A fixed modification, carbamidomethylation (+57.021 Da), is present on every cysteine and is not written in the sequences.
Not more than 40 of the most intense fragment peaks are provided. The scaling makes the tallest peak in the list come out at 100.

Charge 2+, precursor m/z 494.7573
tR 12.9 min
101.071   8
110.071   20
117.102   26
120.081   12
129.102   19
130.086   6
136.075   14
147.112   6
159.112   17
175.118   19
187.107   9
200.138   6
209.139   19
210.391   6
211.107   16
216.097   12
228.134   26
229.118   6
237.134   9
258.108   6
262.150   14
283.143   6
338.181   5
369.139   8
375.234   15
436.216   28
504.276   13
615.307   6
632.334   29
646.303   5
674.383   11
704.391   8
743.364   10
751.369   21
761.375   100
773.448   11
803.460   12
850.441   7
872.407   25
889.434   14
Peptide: VQEQEISR
Chance of being right: 99%
Modifications: none
Elemental formula: C40H69N13O16
Calculated monoisotopic mass: 987.4985 Da
Precursor error: +1.5 ppm
Intensity explained: 55%
Cleavages seen: 7 of 7
From protein: Flotillin-1-like (LOC116308665, A0A6P8JF55)
Residues: 269-276
Peak labels:
y1	175.118
y2	262.150
y3	375.234
y4	504.276
y5	632.334
y6	761.375
y7	889.434
b2	228.134
y5-17	615.307
y6-18	743.364
y7-17	872.407
y7-18(2+)	436.216
b2-17	211.107
a2	200.138
internal QE	258.108
imm Q	101.071

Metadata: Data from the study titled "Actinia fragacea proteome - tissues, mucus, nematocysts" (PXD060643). Species: Actinia fragacea. Sample details: material: nematocysts; extract: SDT buffer protein extract, trypsin digest. Proteins were proteolysed with trypsin. The instrument was Q Exactive HF.